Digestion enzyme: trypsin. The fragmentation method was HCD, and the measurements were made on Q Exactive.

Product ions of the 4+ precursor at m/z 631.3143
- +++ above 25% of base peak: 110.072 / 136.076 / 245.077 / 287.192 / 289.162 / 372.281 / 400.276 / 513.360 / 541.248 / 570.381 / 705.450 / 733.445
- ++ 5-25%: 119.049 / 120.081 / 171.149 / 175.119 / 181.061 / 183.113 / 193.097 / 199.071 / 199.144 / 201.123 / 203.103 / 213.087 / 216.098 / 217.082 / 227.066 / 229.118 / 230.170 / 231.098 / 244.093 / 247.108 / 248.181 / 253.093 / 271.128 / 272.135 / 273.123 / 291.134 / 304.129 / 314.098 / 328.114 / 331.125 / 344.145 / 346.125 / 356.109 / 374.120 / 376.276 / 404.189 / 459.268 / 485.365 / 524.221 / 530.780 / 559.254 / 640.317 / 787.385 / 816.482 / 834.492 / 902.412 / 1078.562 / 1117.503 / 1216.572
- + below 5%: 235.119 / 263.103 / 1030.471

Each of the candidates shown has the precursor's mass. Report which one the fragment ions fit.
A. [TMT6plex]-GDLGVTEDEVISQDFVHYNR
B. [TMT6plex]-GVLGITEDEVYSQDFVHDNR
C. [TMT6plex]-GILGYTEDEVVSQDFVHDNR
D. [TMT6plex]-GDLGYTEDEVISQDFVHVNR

Candidate C.

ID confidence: 99%
Fragment annotation: 175.12 is y1, 289.16 is y2, 404.19 is y3, 541.25 is y4, 271.13 is y4(2+), 640.32 is y5, 787.39 is y6, 902.41 is y7, 1030.47 is y8, 1117.50 is y9, 559.25 is y9(2+), 1216.57 is y10, 287.19 is b1, 400.28 is b2, 513.36 is b3, 570.38 is b4, 733.45 is b5, 834.49 is b6, 1078.56 is b8, 272.14 is y2-NH3, 524.22 is y4-NH3, 816.48 is b6-H2O, 372.28 is a2, 485.37 is a3, 705.45 is a5, 171.15 is internal VV-CO, 199.14 is internal VV, 201.12 is internal EV-CO, 203.10 is internal TE-CO, 213.09 is internal TE-H2O, 216.10 is internal SQ, 217.08 is internal ED-CO, 227.07 is internal ED-H2O, 229.12 is internal EV, 231.10 is internal TE, 244.09 is internal QD, 245.08 is internal ED, 253.09 is internal HD, 263.10 is internal DF, 328.11 is internal TED-H2O, 331.13 is internal SQD, 344.15 is internal DEV, 346.13 is internal TED, 356.11 is internal EDE-H2O, 374.12 is internal EDE, 110.07 is immonium H, 120.08 is immonium F, 136.08 is immonium Y, 230.17 is cleaved tag